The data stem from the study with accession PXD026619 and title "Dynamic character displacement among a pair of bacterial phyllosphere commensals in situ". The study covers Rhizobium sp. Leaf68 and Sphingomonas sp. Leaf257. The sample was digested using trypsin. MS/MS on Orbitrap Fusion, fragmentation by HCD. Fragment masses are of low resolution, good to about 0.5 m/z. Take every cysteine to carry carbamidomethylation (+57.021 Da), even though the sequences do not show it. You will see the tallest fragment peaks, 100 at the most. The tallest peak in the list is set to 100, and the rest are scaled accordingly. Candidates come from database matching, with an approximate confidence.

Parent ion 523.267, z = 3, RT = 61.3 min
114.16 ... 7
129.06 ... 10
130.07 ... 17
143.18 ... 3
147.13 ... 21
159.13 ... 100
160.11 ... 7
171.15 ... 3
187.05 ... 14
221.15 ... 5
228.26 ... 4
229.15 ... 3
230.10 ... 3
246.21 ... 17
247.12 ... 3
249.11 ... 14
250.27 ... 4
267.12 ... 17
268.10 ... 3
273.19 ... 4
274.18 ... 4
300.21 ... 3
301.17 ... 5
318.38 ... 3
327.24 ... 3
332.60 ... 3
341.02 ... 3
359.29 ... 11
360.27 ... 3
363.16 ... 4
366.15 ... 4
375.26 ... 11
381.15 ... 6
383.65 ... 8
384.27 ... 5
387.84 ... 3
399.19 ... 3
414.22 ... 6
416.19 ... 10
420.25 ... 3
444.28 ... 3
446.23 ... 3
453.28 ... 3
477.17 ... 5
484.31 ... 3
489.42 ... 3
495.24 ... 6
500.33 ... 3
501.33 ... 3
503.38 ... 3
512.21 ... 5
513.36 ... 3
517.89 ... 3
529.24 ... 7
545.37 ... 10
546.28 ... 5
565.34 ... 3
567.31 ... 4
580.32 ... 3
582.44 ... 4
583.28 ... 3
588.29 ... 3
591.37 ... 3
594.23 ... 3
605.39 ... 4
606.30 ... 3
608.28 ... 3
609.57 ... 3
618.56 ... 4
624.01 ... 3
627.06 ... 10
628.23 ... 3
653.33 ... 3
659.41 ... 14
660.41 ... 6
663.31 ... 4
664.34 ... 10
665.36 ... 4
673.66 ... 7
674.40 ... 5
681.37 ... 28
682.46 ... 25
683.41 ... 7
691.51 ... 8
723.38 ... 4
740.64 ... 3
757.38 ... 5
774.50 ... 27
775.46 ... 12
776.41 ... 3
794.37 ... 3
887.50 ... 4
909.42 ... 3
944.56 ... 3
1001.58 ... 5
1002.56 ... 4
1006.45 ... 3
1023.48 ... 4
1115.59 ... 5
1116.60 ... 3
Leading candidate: SVEHNGGLDNWLVK
P(correct): 0.99
Other contenders: -
Mods: none
Elemental formula: C69H106N20O22
From protein: Large ribosomal subunit protein bL28 (rpmB, A0A147J329)
Location: 58-71
Residues the ladder does not order: S1-V2
Fragment ions: 129.06 [y1-H2O], 130.07 [y1-NH3], 147.13 [y1], 159.13 [immonium W], 187.05 [b2], 246.21 [y2], 359.29 [y3], 360.27 [y3 13C], 444.28 [y7²⁺], 453.28 [b4], 501.33 [y9²⁺], 512.21 [b10²⁺], 545.37 [y4], 567.31 [b5], 627.06 [y11²⁺], 659.41 [y5], 660.41 [y5 13C], 681.37 [b7], 774.50 [y6], 775.46 [y6 13C], 794.37 [b8], 887.50 [y7], 909.42 [b9], 944.56 [y8], 1001.58 [y9], 1002.56 [y9 13C], 1023.48 [b10], 1115.59 [y10], 1116.60 [y10 13C]